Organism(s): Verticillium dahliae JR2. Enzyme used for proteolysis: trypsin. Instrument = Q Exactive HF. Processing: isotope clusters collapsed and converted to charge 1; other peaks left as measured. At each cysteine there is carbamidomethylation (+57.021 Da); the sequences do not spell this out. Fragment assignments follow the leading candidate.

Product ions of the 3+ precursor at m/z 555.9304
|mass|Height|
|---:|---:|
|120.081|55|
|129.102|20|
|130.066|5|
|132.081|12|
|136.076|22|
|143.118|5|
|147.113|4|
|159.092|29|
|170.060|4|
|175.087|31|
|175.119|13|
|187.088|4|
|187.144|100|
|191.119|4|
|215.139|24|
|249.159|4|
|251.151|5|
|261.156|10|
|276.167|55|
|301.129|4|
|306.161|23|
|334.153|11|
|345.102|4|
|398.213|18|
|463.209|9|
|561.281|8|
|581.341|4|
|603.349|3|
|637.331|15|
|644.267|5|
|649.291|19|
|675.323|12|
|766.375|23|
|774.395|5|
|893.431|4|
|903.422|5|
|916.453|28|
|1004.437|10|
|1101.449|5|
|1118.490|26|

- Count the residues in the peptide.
  Number of residues: 13.

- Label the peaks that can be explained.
  - immonium F, 120.081
- y1-18, 129.102
- immonium Y, 136.076
- y1, 147.113
- immonium W, 159.092
- a2, 187.144
- b2, 215.139
- y2, 261.156
- internal WN, 301.129
- internal NDD, 345.102
- y3, 398.213
- y4, 561.281
- y10-17^2+, 644.267
- y5, 675.323
- y6, 774.395
- y8, 1004.437
- y9-17, 1101.449
- y9, 1118.490

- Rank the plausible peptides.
  * TLFWNDDVNYHNK [90%]